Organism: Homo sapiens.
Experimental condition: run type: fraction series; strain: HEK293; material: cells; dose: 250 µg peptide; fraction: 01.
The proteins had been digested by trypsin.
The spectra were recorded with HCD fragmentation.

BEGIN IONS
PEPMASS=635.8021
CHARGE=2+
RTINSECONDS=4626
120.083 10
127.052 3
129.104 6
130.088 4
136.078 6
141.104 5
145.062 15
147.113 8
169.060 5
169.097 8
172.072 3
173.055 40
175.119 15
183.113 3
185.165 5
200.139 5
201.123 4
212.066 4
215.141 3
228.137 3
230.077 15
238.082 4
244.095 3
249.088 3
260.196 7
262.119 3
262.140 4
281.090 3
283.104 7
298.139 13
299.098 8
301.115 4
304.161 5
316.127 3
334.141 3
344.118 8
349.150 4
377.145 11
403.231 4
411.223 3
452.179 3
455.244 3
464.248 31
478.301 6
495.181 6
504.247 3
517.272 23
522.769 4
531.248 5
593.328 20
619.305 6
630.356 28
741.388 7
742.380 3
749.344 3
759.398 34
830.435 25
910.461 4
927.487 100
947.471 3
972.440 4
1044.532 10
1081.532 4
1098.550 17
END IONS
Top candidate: [+43.0058]-EGNPAEINVER
Match probability: 99%
Mods: carbamylation on the N-terminus | Elemental formula: C51H83N17O21 | Calculated mass: 1269.5949 Da | Precursor mass error: -4.2 ppm | Share of listed intensity explained: 68% | Source protein: Serrate RNA effector molecule homolog (SRRT, Q9BXP5) | Residues: 591-601 | Species: Homo sapiens | Measured neutral mass: 1269.590 Da
Marked peaks: [(927.487, "y8"), (173.055, "b1"), (759.398, "y6"), (464.248, "y8^2"), (630.356, "y5"), (830.435, "y7"), (517.272, "y4"), (1098.550, "y10"), (230.077, "b2"), (145.062, "a1"), (175.119, "y1"), (298.139, "int(PAE)"), (169.097, "int(PA)"), (344.118, "b3"), (741.388, "y6-18"), (495.181, "b5-17"), (304.161, "y2"), (910.461, "y8-17"), (403.231, "y3"), (1081.532, "y10-17"), (212.066, "b2-18"), (411.223, "int(PAEI)"), (455.244, "y8-18^2"), (172.072, "int(GN)"), (316.127, "a3")]